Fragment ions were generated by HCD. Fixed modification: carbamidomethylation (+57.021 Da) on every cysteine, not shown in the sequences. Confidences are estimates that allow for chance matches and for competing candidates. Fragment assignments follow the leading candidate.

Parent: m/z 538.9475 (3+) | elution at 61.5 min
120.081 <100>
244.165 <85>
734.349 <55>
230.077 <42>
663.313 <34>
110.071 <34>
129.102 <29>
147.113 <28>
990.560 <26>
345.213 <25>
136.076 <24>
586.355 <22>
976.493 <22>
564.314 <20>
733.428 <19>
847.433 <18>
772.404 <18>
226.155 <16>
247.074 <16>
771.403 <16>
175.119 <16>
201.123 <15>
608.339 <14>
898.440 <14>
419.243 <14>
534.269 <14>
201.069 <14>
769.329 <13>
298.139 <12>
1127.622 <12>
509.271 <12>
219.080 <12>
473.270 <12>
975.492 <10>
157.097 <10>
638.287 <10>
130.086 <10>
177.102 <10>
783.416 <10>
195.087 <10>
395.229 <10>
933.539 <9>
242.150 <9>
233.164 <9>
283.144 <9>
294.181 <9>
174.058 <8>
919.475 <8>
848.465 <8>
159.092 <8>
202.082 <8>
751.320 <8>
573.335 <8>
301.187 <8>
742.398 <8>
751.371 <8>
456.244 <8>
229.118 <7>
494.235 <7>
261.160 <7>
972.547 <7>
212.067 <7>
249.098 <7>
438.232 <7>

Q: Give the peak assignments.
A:
147.113	y1 +K
244.165	y2 +P
345.213	y3 +T
473.270	y4 +Q
586.355	y5 +L
733.428	y6 +F
933.539	y8 +SL
990.560	y9 +G
1127.622	y10 +H
564.314	y10++
742.398	y13++ +DLQ
247.074	b2 +MD
769.329	b7
129.102	y1-H2O
130.086	y1-NH3
226.155	y2-H2O
456.244	y4-NH3
972.547	y9-H2O
751.320	b7-H2O
219.080	a2
195.087	int(HG)
201.123	int(SL)
229.118	int(DL)
233.164	int(LF-CO)
242.150	int(LQ)
261.160	int(LF)
494.235	int(DLQH)
110.071	imm H
120.081	imm F

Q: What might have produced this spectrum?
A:
1. MDLQHGSLFLQTPK (0.99)